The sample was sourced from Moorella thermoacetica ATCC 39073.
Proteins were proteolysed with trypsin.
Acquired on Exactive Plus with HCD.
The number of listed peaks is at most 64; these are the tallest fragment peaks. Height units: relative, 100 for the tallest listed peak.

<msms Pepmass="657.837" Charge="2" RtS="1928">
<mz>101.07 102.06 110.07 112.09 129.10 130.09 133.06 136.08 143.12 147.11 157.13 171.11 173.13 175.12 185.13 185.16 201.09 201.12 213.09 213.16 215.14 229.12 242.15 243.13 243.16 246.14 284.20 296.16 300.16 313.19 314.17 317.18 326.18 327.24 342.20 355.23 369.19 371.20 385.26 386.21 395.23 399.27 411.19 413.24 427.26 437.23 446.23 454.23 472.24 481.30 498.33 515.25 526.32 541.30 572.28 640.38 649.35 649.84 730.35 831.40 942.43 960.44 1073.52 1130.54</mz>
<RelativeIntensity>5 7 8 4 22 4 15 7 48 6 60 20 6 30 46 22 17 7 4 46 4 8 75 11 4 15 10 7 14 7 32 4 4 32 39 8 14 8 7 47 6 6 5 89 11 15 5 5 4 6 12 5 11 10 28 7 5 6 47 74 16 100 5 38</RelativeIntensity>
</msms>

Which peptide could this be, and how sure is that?
ALGIETASGEPNR (99%)

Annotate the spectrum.
102.06 -> imm(E), 112.09 -> imm(R-NH3), 143.12 -> int. LG-CO, 157.13 -> a2, 171.11 -> int. LG, 175.12 -> y1, 185.13 -> b2, 215.14 -> int. IE-CO, 242.15 -> b3, 243.13 -> int. IE, 284.20 -> int. LGI, 300.16 -> int. GIE, 327.24 -> a4, 355.23 -> b4, 369.19 -> y3-NH3, 386.21 -> y3, 413.24 -> int. LGIE, 515.25 -> y4, 572.28 -> y5, 730.35 -> y7, 831.40 -> y8, 942.43 -> y9-H2O, 960.44 -> y9, 1073.52 -> y10, 1130.54 -> y11

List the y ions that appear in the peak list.
y1, y3, y4, y5, y7, y8, y9, y10 and y11.